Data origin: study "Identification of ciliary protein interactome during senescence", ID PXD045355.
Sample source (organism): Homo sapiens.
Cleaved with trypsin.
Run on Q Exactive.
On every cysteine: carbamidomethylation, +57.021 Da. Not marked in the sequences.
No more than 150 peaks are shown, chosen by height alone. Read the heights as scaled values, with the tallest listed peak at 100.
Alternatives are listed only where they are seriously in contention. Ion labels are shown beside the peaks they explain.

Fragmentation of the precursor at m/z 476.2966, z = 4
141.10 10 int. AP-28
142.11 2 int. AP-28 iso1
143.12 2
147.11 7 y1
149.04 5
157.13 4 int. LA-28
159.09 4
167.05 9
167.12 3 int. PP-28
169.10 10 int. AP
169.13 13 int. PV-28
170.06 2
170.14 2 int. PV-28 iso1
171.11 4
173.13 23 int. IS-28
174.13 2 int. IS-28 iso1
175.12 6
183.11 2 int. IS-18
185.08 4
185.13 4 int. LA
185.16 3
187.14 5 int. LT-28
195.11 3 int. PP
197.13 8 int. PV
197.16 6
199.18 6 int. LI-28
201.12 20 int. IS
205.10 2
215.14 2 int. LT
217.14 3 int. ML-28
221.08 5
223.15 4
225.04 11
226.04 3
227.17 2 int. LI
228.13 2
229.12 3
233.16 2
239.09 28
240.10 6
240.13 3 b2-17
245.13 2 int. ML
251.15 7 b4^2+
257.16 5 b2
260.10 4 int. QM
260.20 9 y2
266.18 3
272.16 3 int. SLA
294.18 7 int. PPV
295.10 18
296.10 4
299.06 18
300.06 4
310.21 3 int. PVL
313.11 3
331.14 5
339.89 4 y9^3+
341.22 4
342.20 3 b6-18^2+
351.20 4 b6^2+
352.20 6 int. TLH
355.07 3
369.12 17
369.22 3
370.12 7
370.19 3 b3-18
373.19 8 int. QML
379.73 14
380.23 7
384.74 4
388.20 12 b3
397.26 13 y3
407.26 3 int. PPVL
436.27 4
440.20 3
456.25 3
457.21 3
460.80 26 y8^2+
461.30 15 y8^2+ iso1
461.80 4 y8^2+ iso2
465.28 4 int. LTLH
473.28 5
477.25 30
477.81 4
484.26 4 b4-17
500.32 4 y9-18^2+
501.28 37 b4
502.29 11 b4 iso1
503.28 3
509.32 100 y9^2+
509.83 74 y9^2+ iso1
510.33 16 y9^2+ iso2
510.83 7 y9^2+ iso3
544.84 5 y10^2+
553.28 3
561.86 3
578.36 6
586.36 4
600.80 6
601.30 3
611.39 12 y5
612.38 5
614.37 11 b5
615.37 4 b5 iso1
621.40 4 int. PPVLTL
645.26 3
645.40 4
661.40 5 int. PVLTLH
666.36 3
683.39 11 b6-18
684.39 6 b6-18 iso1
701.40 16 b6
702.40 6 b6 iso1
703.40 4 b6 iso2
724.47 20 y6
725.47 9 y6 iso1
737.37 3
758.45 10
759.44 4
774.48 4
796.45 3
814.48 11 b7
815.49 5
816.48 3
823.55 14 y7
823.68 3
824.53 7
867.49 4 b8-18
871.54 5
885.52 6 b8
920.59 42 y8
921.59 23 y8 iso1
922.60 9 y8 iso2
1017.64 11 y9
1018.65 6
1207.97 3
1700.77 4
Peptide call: KQMLISLAPPVLTLHLK
Confidence in the match: 99%
Modifications: none
Elemental formula: C89H156N22O21S
Monoisotopic mass: 1901.1536 Da
Precursor mass error: +1.9 ppm
Share of listed intensity explained: 67%
Cleavages seen: 14 of 16
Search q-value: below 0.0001
Protein's organism: Homo sapiens